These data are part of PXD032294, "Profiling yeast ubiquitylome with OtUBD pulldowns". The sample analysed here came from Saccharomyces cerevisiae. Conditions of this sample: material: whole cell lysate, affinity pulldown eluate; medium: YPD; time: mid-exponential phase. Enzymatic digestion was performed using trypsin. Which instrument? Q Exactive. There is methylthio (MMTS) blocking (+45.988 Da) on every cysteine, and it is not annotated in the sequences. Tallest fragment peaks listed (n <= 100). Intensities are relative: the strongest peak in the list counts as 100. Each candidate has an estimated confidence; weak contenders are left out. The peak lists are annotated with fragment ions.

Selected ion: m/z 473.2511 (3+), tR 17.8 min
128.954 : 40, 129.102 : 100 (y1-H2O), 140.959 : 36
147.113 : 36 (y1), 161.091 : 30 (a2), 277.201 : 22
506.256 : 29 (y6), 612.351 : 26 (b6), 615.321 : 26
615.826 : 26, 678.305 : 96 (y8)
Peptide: TSGRPIKGDSSAGGK (fairly high, 90%)
Elemental formula: C57H100N20O22
Calculated monoisotopic mass: 1416.7321 Da
Bond coverage: 4 of 14
Organism: Saccharomyces cerevisiae
Neutral mass: 1416.731 Da